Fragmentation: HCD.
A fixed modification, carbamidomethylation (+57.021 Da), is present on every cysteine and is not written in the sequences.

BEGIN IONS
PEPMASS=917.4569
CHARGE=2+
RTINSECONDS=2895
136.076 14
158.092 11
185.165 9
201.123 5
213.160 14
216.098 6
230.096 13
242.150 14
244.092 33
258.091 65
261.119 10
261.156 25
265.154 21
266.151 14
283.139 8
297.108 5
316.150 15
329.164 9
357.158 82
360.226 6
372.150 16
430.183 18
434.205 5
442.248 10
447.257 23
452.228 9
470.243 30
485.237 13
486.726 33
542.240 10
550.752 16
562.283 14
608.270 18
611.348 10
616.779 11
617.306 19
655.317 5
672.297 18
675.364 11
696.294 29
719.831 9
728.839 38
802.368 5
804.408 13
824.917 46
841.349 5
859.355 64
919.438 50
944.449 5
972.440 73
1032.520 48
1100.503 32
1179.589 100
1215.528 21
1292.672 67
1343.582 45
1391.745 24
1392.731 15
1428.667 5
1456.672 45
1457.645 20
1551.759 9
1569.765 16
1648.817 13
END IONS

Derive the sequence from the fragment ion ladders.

Precursor: m/z 917.4569; charge: 2+; neutral mass: 1832.899 Da.

y series, C-terminal residue first, counted from water plus a proton (19.018):
y ion 261.156: +242.138 = a gap (could be E + L/I, or K + N, in either order)
y ion 360.226: +99.070 = V
y ion 447.257: +87.031 = S
y ion 562.283: +115.026 = D
y ion 675.364: +113.081 = L/I
y ion 804.408: +129.044 = E
y ion 919.438: +115.030 = D
y ion 1032.520: +113.082 = L/I
y ion 1179.589: +147.069 = F
y ion 1292.672: +113.083 = L/I
y ion 1391.745: +99.073 = V
y ion 1551.759: +160.014 = C(+57.02)
y ion 1648.817: +97.058 = P
MH+ minus the last y ion: 185.09 = a gap (could be A + N, or G + Q, in either order)

For the b series, read from the N-terminus and start from a proton (1.007):
b ion 283.139: +282.132 = a stretch that the mass alone does not identify
b ion 542.240: +259.101 = a gap (could be C(+57.02) + V, or M + Q, in either order)
b ion 655.317: +113.077 = L/I

Result: {185.09}PCVLFLDELDSV{242.138}, incomplete where a mass is shown. L stands for leucine or isoleucine, which have the same mass.

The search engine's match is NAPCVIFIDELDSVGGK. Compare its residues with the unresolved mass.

- NA: calculated 185.080, observed 185.09
- GGK: calculated 242.138, observed 242.138
Calculated mass 1832.898 Da; observed 1832.899 Da.

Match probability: 99%
Fragment annotation:
* 158.092 = a(2)
* 261.156 = y(3)
* 283.139 = b(3)
* 316.150 = internal-LDS
* 357.158 = internal-PCV
* 360.226 = y(4)
* 447.257 = y(5)
* 470.243 = internal-PCVI
* 542.240 = b(5)
* 562.283 = y(6)
* 655.317 = b(6)
* 675.364 = y(7)
* 804.408 = y(8)
* 824.917 = y(15)^2
* 919.438 = y(9)
* 1032.520 = y(10)
* 1179.589 = y(11)
* 1292.672 = y(12)
* 1391.745 = y(13)
* 1456.672 = b(13)-H2O
* 1457.645 = b(13)-NH3
* 1551.759 = y(14)
* 1648.817 = y(15)